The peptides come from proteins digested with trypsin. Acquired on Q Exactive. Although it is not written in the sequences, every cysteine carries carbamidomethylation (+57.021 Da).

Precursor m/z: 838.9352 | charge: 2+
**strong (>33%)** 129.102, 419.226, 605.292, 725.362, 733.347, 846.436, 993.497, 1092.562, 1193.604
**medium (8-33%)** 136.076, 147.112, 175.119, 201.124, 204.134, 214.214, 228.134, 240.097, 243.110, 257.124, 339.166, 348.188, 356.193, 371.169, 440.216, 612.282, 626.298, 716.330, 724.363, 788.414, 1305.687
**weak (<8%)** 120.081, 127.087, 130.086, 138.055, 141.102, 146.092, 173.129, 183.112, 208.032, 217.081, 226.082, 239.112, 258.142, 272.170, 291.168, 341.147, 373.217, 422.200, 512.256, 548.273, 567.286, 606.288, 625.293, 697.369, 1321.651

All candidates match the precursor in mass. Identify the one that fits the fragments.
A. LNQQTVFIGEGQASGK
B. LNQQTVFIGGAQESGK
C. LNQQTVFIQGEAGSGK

Candidate C. Compare the matched b and y ions: 12 for A, 13 for B and 16 for C.

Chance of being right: 99%
Interpreted peaks:
- 120.081: imm(F)
- 129.102: y1-H2O
- 130.086: y1-NH3
- 147.112: y1
- 173.129: int(TV-CO)
- 183.112: int(TV-H2O)
- 201.124: int(TV)
- 204.134: y2
- 228.134: b2
- 243.110: int(NQ)
- 257.124: int(QQ)
- 291.168: y3
- 339.166: b3-NH3
- 348.188: y4
- 356.193: b3
- 371.169: int(NQQ)
- 419.226: y5
- 548.273: y6
- 567.286: b5-H2O
- 605.292: y7
- 716.330: y8-NH3
- 725.362: y14^2
- 733.347: y8
- 846.436: y9
- 993.497: y10
- 1092.562: y11
- 1193.604: y12
- 1321.651: y13